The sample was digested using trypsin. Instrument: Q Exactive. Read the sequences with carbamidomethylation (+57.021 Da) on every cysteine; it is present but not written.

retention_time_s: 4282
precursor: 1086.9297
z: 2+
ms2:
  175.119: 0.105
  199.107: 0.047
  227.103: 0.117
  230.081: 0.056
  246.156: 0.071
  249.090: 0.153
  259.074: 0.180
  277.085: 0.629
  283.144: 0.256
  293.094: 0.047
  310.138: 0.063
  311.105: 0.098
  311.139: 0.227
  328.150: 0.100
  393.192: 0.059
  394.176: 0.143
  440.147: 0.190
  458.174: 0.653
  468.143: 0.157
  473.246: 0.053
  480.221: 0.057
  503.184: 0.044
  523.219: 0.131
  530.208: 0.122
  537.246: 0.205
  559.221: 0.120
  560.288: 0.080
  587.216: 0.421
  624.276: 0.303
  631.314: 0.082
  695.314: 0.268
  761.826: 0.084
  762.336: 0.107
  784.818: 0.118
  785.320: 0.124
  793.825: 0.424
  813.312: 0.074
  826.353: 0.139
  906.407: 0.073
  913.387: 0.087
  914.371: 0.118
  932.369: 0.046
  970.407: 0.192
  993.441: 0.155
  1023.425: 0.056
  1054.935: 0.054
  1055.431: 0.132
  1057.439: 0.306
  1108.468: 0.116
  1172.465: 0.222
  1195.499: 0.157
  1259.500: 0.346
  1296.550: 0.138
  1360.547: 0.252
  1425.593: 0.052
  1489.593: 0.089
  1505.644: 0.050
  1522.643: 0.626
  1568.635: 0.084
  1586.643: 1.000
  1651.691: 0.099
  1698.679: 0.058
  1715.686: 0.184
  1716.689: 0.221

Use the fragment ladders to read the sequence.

For the precursor at m/z 1086.9297 in charge state 2+, the neutral mass is 2171.845 Da.

y ladder as read from the C-terminus, with water plus a proton (19.018) as the base:
y1 175.119: +156.101 = R
y2 246.156: +71.037 = A
y3 393.192: +147.036 = M(+15.99)
y4 480.221: +87.029 = S
y5 537.246: +57.025 = G
y6 624.276: +87.030 = S
y7 695.314: +71.038 = A
y8 826.353: +131.039 = M
y9 913.387: +87.034 = S
y10 970.407: +57.020 = G
y11 1057.439: +87.032 = S
y12 1172.465: +115.026 = D
y13 1259.500: +87.035 = S
y14 1360.547: +101.047 = T
y15 1489.593: +129.046 = E
y16 1586.643: +97.050 = P
y17 1715.686: +129.043 = E
From the last y ion to the whole peptide (MH+): 457.17 = an unresolved gap

Stepping through the b ions from the N-terminus, beginning from a proton (1.007):
b2 311.139: +310.132 = tentatively F + Y, order unknown
b3 458.174: +147.035 = M(+15.99)
b4 587.216: +129.042 = E
b6 813.312: +226.096 = tentatively E + P, order unknown

Sequence with mass gaps: [gap 310.132]M[Oxidation]EPETSDSGSMASGSM[Oxidation]AR.

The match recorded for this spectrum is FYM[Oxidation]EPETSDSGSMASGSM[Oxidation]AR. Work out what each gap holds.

310.132 Da is FY, whose residues add up to 310.132.
Its calculated mass is 2171.845 Da, and the precursor gives 2171.845.

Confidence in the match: high, 99%
Peak assignments:
mz,ion
175.12,y1
246.16,y2
393.19,y3
480.22,y4
537.25,y5
624.28,y6
695.31,y7
826.35,y8
913.39,y9
970.41,y10
1057.44,y11
1172.47,y12
1259.50,y13
1360.55,y14
1489.59,y15
1586.64,y16
793.83,y16^2
1715.69,y17
311.14,b2
458.17,b3
587.22,b4
813.31,b6
473.25,y5-CH4SO
631.31,y7-CH4SO
906.41,y10-CH4SO
993.44,y11-CH4SO
1108.47,y12-CH4SO
1195.50,y13-CH4SO
1296.55,y14-CH4SO
1425.59,y15-CH4SO
1522.64,y16-CH4SO
1568.64,y16-H2O
761.83,y16-CH4SO^2
784.82,y16-H2O^2
1651.69,y17-CH4SO
394.18,b3-CH4SO
523.22,b4-CH4SO
283.14,a2
559.22,a4
785.32,a6
1054.94,precursor-CH4SO^2
199.11,int(EP-CO)
227.10,int(EP)
249.09,int(M[Oxidation]E-CO)
259.07,int(M[Oxidation]E-H2O)
277.09,int(M[Oxidation]E)
310.14,int(PET-H2O)
311.11,int(YM[Oxidation])
328.15,int(PET)
440.15,int(YM[Oxidation]E)
503.18,int(M[Oxidation]EPE)
530.21,int(PETSD)
1055.43,precursor-CH4SO^2 13C
1716.69,y17 13C